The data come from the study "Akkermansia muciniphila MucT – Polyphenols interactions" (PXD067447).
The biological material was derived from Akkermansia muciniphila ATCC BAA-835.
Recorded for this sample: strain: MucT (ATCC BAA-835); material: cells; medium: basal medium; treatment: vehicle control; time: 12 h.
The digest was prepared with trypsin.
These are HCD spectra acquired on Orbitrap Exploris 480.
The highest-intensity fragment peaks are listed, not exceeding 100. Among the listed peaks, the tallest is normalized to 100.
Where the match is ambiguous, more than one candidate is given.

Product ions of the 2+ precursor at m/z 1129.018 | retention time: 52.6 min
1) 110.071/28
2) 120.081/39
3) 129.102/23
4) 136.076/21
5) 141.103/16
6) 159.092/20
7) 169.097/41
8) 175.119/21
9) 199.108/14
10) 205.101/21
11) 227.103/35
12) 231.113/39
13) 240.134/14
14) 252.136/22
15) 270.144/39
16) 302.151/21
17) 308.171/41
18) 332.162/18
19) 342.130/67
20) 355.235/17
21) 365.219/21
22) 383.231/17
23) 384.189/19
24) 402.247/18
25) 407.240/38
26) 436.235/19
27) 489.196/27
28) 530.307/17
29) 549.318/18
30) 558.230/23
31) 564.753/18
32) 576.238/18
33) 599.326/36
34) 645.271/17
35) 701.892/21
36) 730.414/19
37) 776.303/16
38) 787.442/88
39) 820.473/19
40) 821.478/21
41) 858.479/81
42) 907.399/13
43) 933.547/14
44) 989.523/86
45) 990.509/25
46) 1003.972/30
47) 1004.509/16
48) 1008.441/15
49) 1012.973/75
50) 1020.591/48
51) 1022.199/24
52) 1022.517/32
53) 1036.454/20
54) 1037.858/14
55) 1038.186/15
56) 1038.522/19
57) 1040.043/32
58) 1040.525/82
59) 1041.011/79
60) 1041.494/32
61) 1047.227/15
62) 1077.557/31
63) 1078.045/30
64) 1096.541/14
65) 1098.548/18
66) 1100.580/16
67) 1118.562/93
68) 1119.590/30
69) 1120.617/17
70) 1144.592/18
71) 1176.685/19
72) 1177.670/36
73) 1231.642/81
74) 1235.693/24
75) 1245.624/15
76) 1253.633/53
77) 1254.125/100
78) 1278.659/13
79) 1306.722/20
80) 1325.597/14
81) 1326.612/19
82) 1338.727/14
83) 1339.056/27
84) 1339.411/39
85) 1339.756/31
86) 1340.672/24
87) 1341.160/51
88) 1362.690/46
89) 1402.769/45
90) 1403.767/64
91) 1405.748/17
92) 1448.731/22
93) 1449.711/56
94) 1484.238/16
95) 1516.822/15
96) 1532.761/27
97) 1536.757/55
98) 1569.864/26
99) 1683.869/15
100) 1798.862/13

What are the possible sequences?
TMPEDFSSMLEMAGSLQNLR
Confidence: 99%

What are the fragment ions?
175.12 is y1 +R, 402.25 is y3 +NL, 530.31 is y4 +Q, 730.41 is y6 +SL, 787.44 is y7 +G, 858.48 is y8 +A, 989.52 is y9 +M, 1118.56 is y10 +E, 1231.64 is y11 +L, 1362.69 is y12 +M, 1449.71 is y13 +S, 1536.76 is y14 +S, 1798.86 is y16 +DF, 1012.97 is y18^2 +PE, 1003.97 is y18-H2O^2, 205.10 is a2, 302.15 is a3, 332.16 is internal-SML, 342.13 is internal-PED, 489.20 is internal-PEDF, 120.08 is immonium F

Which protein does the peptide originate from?
ATP-dependent nuclease subunit B-like protein (Amuc_1562, B2ULJ6), residues 105 to 124.

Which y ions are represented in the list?
y1, y3, y4, y6, y7, y8, y9, y10, y11, y12, y13, y14, y16 and y18.